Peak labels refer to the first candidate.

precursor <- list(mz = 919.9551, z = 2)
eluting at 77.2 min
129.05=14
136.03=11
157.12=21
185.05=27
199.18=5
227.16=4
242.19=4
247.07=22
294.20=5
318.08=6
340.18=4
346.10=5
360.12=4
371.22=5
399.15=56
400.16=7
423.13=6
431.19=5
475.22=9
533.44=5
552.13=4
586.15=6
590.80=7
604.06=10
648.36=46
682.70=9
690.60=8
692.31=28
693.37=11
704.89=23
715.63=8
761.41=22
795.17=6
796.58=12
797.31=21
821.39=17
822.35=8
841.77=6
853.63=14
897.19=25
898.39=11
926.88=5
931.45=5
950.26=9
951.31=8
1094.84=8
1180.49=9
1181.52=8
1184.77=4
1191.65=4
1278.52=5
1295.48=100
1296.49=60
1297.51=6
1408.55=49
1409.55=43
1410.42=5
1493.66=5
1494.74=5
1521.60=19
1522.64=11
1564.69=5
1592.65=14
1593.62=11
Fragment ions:
- 129.05: a1+
- 242.19: a2+
- 247.07: y2+
- 318.08: y3+
- 371.22: a3+
- 399.15: b3+
- 400.16: b3+ 13C
- 431.19: y4+
- 590.80: b10++
- 648.36: b11++
- 692.31: b6+
- 693.37: b6+ 13C
- 704.89: b12++
- 761.41: b13++
- 797.31: b14++
- 821.39: b7+
- 822.35: b7+ 13C
- 853.63: b15++
- 950.26: b8+
- 1180.49: b10+
- 1181.52: b10+ 13C
- 1278.52: b11-NH3+
- 1295.48: b11+
- 1296.49: b11+ 13C
- 1408.55: b12+
- 1409.55: b12+ 13C
- 1493.66: a13+
- 1521.60: b13+
- 1522.64: b13+ 13C
- 1564.69: a14+
- 1592.65: b14+
- 1593.62: b14+ 13C
Ranking:
* RIEPPVEEDDDIIALD (99%)
Elemental formula: C79H127N19O31 | Calculated monoisotopic mass: 1837.8945 Da | Precursor error: +0.6 ppm | Share of listed intensity explained: 72% | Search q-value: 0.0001 | Order taken from the database: R1-E3, P4-V6

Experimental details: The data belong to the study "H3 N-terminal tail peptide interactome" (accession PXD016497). Sampled organism(s): Xenopus laevis. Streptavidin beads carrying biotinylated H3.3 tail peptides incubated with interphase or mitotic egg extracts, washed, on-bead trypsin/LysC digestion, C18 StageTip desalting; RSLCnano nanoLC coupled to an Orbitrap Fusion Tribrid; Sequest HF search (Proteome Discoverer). Experimental condition: material: egg extract; extract: biotinylated H3.3 N-terminal tail peptide pull-down, streptavidin beads. Protein cleavage by trypsin. Fragmentation used: HCD. Fragment tolerance: 0.5 m/z.